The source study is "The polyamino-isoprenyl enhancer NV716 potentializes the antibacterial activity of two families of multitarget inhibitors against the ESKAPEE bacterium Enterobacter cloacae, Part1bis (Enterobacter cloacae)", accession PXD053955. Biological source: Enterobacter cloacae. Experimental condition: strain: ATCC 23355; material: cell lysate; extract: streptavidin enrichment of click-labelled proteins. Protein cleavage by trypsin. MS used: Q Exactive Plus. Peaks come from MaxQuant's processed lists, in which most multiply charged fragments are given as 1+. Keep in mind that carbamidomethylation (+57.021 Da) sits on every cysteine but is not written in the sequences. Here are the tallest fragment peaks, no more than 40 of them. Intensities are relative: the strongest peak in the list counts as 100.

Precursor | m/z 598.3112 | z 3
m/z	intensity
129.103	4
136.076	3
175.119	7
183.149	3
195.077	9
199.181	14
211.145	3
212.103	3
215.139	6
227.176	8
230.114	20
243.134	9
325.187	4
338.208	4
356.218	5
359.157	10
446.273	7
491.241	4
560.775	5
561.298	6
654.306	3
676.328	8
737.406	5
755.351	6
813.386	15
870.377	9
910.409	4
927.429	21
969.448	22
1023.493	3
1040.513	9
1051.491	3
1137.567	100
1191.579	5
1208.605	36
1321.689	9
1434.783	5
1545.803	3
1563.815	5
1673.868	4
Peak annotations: 1137.57: y10, 1208.61: y11, 927.43: y8, 230.11: b2, 813.39: y7, 199.18: int(LL-28), 359.16: b3, 1040.51: y9, 1321.69: y12, 243.13: int(EL), 227.18: int(LL), 676.33: y6, 175.12: y1, 446.27: y4, 561.30: y5, 215.14: int(EL-28), 1563.82: y14, 356.22: int(ELL), 1191.58: y11-17, 1434.78: y13, 560.78: y10-17^2+, 338.21: int(ELL-18), 1673.87: y15-18, 325.19: int(PLN), 910.41: y8-17, 1545.80: y14-18, 183.15: int(PL-28), 212.10: b2-18, 211.15: int(PL), 1023.49: y9-17
Hits:
- TQELLAPLNHDDTAVR [0.99]
Elemental formula: C76H125N23O27
Calculated monoisotopic mass: 1791.9115 Da
Precursor error: +0.1 ppm
Share of listed intensity explained: 84%
From protein: Porphobilinogen deaminase (hemC, A0A7H8UAH8)
Protein positions: 212-227
Measured neutral mass: 1791.912 Da